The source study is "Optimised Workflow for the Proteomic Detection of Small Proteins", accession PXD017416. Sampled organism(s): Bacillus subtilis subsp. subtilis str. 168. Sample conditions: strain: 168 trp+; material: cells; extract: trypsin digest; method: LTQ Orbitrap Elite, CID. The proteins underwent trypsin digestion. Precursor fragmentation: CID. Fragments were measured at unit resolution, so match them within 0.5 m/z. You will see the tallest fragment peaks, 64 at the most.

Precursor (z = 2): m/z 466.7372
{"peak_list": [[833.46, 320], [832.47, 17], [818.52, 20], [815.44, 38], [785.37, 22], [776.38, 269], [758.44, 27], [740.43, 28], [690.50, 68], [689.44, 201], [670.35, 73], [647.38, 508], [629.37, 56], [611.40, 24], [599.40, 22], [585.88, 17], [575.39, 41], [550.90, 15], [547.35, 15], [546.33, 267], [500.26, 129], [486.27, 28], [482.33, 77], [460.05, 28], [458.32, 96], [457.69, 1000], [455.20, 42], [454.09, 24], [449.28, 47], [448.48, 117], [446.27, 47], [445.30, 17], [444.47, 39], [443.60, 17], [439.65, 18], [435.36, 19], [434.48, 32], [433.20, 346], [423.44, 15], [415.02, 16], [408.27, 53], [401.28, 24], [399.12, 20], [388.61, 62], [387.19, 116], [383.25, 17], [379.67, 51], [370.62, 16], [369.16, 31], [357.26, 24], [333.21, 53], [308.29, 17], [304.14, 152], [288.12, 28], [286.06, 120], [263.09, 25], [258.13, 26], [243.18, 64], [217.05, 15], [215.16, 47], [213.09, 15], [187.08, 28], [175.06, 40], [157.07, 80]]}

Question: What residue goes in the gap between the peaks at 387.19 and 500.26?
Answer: The match is leucine or isoleucine (L/I): gap 113.07, residue mass 113.08.

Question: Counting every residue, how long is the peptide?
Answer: 8 residues in total.

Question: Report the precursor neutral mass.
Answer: In daltons, 931.460, from (m/z − 1.00728) × 2.

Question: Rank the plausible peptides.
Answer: VGETLEER
Est. probability: 0.99

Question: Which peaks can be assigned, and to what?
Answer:
457.69 parent-H2O++
647.38 y5
433.20 y3
833.46 y7
776.38 y6
546.33 y4
304.14 y2
500.26 b5
286.06 b3
387.19 b4
157.07 b2
482.33 b5-H2O
175.06 y1
815.44 y7-H2O
369.16 b4-H2O
740.43 b7-H2O
258.13 a3
611.40 b6-H2O
547.35 y4 M+1

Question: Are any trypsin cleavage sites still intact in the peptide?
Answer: Missed cleavages: none.

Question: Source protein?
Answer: Triosephosphate isomerase (tpiA, P27876), residues 127 to 134.